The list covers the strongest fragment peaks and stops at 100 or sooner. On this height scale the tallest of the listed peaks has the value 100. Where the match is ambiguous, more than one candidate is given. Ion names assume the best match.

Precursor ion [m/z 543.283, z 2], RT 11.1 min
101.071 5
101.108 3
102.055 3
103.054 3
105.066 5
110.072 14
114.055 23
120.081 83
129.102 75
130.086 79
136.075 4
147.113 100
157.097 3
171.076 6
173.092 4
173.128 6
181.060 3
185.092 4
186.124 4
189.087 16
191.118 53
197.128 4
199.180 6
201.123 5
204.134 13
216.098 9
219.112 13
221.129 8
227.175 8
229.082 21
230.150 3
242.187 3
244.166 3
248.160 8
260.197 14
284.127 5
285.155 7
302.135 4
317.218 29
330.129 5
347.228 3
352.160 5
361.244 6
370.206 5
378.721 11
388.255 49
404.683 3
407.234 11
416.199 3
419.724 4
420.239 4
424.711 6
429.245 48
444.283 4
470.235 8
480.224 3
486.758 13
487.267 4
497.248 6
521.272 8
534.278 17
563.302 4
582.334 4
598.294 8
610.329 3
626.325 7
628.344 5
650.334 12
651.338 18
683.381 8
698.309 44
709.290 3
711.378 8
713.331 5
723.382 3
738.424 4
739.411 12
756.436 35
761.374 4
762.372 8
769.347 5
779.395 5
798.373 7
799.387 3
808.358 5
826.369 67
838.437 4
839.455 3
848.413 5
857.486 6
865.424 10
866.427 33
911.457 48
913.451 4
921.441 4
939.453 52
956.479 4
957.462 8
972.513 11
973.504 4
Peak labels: 147.11 y1 +K | 260.20 y2 +L | 317.22 y3 +G | 388.26 y4 +A | 756.44 y7 +PRD | 378.72 y7(2+) | 857.49 y8 +T | 429.25 y8(2+) | 972.51 y9 +D | 486.76 y9(2+) | 114.06 b1 +(+42.01)-A | 229.08 b2 +D | 330.13 b3 +T | 698.31 b6 +PRD | 769.35 b7 +A | 826.37 b8 +G | 939.45 b9 +L | 470.24 b9(2+) | 129.10 y1-H2O | 130.09 y1-NH3 | 242.19 y2-H2O | 738.42 y7-H2O | 739.41 y7-NH3 | 370.21 y7-NH3(2+) | 420.24 y8-H2O(2+) | 808.36 b8-H2O | 404.68 b8-H2O(2+) | 921.44 b9-H2O | 302.14 a3 | 798.37 a8 | 911.46 a9 | 534.28 parent-H2O(2+) | 497.25 int. PRDAG | 610.33 int. PRDAGL | 101.11 K immonium
Call: (+42.01)-ADTPRDAGLK
Certainty: 0.99
Could also be: n/a
Modified residues: acetylation on the N-terminus
Molecular formula: C45H76N14O17
Bonds covered: 7 of 9
From protein: Septin-9 (SEPTIN9, Q9UHD8)
Protein positions: 253-262
Organism: Homo sapiens
Precursor neutral mass: 1084.551 Da
Residues whose order the peaks leave open: P4-D6

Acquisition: Organism of origin: Homo sapiens. Experimental condition: method: Q Exactive, LC-MS/MS. Fragmentation = HCD.